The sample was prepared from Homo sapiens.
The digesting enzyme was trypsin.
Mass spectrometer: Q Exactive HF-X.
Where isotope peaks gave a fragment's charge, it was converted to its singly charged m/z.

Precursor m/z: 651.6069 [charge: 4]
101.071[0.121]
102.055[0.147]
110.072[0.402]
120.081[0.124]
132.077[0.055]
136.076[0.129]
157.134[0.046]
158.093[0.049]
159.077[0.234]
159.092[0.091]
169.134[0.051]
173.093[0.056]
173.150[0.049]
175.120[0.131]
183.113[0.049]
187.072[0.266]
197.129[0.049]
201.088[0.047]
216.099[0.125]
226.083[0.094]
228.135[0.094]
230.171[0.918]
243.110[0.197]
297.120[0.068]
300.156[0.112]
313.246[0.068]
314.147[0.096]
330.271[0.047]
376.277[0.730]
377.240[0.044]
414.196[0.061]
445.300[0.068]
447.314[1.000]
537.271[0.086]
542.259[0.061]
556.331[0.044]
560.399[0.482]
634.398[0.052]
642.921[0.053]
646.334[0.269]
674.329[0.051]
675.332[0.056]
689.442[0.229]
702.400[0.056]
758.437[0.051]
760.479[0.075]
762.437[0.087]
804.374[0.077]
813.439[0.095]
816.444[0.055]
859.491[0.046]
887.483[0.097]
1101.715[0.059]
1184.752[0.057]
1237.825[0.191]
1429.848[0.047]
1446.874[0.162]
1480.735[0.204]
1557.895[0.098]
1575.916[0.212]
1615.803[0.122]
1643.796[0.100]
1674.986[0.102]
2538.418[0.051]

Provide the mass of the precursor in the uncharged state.
The expression (m/z − 1.00728) × 4 evaluates to 2602.398 Da.

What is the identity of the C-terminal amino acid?
It is lysine (K).

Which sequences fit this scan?
DALNQATSQVESK[TMT6plex]QNAELAK[TMT6plex]
Estimated probability: 99%

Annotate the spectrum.
101.071 -> Q immonium, 102.055 -> E immonium, 159.077 -> a2, 173.093 -> int AT, 187.072 -> b2, 201.088 -> int AE, 216.099 -> int SQ, 228.135 -> int LN, 230.171 -> tag ion, 243.110 -> int NQ, 300.156 -> b3, 314.147 -> int NQA, 376.277 -> y1, 414.196 -> b4, 445.300 -> int SK[TMT6plex], 447.314 -> y2, 542.259 -> b5, 560.399 -> y3, 689.442 -> y4, 702.400 -> int ESK[TMT6plex]Q, 760.479 -> y5, 1429.848 -> y9-NH3, 1446.874 -> y9, 1557.895 -> y10-H2O, 1575.916 -> y10, 1674.986 -> y11

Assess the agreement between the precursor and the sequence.
The computed m/z is 651.6065; the error is therefore +0.6 ppm.

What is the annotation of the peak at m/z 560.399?
Peak m/z 560.399 -> y3: the last 3 residues (LAK), charge 1+.